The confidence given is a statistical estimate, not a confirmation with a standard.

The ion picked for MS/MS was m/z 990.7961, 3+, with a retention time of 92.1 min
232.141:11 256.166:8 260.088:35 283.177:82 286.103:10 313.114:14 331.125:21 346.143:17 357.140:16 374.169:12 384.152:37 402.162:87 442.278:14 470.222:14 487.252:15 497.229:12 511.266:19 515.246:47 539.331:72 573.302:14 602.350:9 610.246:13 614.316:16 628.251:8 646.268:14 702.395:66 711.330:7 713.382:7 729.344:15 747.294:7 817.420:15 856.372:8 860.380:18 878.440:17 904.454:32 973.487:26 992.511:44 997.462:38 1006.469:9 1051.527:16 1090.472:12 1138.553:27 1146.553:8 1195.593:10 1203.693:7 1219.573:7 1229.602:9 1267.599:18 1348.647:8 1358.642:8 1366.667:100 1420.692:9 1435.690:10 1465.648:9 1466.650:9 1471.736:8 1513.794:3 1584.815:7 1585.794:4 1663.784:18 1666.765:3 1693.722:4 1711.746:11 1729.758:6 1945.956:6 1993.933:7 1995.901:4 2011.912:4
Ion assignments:
1366.667: y12
402.162: b5
283.177: internal GKP
539.331: y5
702.395: y6
515.246: b6
997.462: y18-H2O(2+)
384.152: b5-H2O
260.088: b3
904.454: y8
1138.553: y10
331.125: b4
1267.599: y11
860.380: b9
346.143: internal VDM
1051.527: y9
614.316: b7
817.420: y7
729.344: b8
487.252: a6
646.268: internal P[+15.9949]GKPM[+15.9949]C
313.114: b4-H2O
442.278: y4
374.169: a5
232.141: y2
1006.469: y18(2+)
1348.647: y12-H2O
256.166: internal AAI
1219.573: y22-H2O(2+)
711.330: b8-H2O
1993.933: y18-H2O
2011.912: y18
Candidates:
1. SGDAAIVDMVP[+15.9949]GKPM[+15.9949]CVESFSDYPPLGR - 0.50
2. SGDAAIVDMVPGKP[+15.9949]M[+15.9949]CVESFSDYPPLGR - 0.35
3. SGDAAIVDM[+15.9949]VPGKPM[+15.9949]CVESFSDYPPLGR - 0.10
These differ only in where the modification sits.
Protein's organism: Mus musculus | Measured neutral mass: 2969.366 Da
Probable co-eluting peptide: GLGGILLEDIEEGLPNSQK/2 at m/z 991.53, with y5 573.302, y11 1229.602, y12 1358.642, y13 1471.736, y14 1584.815

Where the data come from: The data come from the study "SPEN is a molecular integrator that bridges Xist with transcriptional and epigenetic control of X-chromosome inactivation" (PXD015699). Species of origin: Mus musculus. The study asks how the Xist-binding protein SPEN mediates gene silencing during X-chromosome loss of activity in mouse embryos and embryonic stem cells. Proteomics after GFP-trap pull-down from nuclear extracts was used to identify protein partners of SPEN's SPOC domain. Experimental condition: material: nuclear extract; extract: GFP-trap immunoprecipitate. Digest: trypsin. Tandem mass spectra were obtained on Q Exactive HF-X by means of HCD fragmentation.